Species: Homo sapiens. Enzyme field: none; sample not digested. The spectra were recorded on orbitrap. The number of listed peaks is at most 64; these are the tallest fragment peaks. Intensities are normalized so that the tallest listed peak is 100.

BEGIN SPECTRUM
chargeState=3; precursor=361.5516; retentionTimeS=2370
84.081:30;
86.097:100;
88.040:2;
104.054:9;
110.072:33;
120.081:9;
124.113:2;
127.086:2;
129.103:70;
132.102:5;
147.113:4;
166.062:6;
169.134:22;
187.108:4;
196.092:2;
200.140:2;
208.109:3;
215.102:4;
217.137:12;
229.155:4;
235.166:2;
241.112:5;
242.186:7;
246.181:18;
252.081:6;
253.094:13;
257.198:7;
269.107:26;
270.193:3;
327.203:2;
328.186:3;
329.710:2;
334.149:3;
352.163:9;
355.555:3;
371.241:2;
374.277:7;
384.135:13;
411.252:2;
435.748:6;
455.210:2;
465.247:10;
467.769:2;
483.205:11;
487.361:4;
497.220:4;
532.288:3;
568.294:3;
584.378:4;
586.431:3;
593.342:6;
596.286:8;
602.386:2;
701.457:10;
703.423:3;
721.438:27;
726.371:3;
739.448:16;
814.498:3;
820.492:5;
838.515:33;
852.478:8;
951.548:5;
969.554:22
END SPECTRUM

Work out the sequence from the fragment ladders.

Neutral precursor mass: 1081.633 Da, from m/z 361.5516 at charge 3+.

Reading the y ions from the C-terminus, with water plus a proton (19.018) as the start:
y2 246.181: +227.163 = tentatively K + V, order unknown
y3 374.277: +128.096 = K
y4 487.361: +113.084 = L/I
y5 586.431: +99.070 = V
y6 701.457: +115.026 = D
y7 838.515: +137.058 = H
y8 969.554: +131.039 = M
Subtracting the last y ion from MH+: 113.09 = L/I

In the b series, reading runs from the N-terminus and begins at a proton (1.007):
b ion 497.220: +496.213 = unidentified residues
b ion 596.286: +99.066 = V

From these steps alone: LMHDVLK[gap 227.163]. I and L are not distinguished.

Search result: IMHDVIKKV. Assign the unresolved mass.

Gap 227.163 -> KV (227.163)
The whole peptide comes to 1081.632 Da, against 1081.633 measured.

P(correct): 0.99
Peak labels: 84.081 -> imm K-NH3, 86.097 -> imm L/I, 88.040 -> imm D, 104.054 -> imm M, 110.072 -> imm H, 187.108 -> DV-CO internal, 215.102 -> DV internal, 217.137 -> a2, 229.155 -> y2-NH3, 241.112 -> MH-CO internal, 242.186 -> IK internal, 246.181 -> y2, 253.094 -> HD internal, 257.198 -> KK internal, 269.107 -> MH internal, 328.186 -> DVI internal, 352.163 -> HDV internal, 374.277 -> y3, 384.135 -> MHD internal, 411.252 -> y7-NH3(2+), 465.247 -> HDVI internal, 483.205 -> MHDV internal, 487.361 -> y4, 497.220 -> b4, 568.294 -> a5, 586.431 -> y5, 596.286 -> b5, 701.457 -> y6, 838.515 -> y7, 951.548 -> y8-H2O, 969.554 -> y8